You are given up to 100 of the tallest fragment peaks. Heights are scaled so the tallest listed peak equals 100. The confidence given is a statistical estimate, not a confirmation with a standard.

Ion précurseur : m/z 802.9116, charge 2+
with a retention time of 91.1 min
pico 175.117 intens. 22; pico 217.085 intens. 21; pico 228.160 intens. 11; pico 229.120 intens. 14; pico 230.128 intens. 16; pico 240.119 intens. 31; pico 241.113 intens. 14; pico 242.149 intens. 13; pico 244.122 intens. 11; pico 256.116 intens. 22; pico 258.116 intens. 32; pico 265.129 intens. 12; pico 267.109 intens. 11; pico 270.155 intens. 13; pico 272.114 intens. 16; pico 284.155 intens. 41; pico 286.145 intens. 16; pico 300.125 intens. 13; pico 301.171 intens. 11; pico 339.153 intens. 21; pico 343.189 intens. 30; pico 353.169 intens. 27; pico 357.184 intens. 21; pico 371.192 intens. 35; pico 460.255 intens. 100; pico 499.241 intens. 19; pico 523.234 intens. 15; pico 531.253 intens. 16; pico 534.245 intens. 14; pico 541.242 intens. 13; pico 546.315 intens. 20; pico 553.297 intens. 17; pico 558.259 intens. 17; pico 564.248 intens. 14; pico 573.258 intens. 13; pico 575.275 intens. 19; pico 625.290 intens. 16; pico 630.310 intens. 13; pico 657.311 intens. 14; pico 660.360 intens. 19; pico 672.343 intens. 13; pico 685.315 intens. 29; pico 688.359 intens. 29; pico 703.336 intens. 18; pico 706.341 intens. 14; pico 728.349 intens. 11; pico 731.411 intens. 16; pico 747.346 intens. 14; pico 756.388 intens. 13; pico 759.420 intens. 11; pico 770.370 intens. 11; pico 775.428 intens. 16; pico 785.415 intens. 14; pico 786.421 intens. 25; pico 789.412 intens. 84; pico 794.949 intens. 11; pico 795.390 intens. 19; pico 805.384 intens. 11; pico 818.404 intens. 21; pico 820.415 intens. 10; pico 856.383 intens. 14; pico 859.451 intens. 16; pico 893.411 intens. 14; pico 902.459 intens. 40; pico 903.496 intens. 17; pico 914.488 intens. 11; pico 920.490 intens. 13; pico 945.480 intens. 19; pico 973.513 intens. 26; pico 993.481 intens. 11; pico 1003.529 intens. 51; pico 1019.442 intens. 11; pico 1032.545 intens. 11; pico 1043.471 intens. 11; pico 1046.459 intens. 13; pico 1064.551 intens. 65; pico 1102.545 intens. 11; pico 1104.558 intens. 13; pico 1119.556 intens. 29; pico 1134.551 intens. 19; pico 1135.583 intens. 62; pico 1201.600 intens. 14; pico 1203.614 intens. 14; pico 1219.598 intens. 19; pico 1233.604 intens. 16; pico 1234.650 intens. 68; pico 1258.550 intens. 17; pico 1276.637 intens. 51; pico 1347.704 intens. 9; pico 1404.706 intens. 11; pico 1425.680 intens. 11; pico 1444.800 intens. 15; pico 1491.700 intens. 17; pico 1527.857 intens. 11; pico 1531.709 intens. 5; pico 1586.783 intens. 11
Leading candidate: ISGAGTDTITIDGVER
Est. probability: 0.99
Next best: n/a
Formula: C66H113N19O27
Calculated monoisotopic mass: 1603.8053 Da
Mass error: +2.1 ppm
Cleavages seen: 11 of 15
Precursor neutral mass: 1603.809 Da
Order not shown by the fragments: G3-A4, T6-D7, G13-E15
What each peak is: 175.117 (y1) | 460.255 (y4) | 575.275 (y5) | 688.359 (y6) | 789.412 (y7) | 1003.529 (y9) | 1219.598 (y11) | 1276.637 (y12) | 1404.706 (y14) | 1491.700 (y15) | 703.336 (b8) | 286.145 (y2-H2O) | 558.259 (y5-NH3) | 1201.600 (y11-H2O) | 630.310 (y12-NH3++) | 685.315 (b8-H2O)

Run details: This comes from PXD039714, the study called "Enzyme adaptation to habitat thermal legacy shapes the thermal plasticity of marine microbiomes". Native proteomes of marine sediment microbial communities from sites along a latitudinal temperature gradient were analysed by shotgun proteomics. The study asks whether enzyme thermal adaptation to habitat temperature (mean annual temperature and variability) explains microbiome thermal plasticity. Recorded for this sample: organism: marine sediment microbial community; material: marine sediment proteome. The digesting enzyme was trypsin. Note that the instrument was TripleTOF 5600.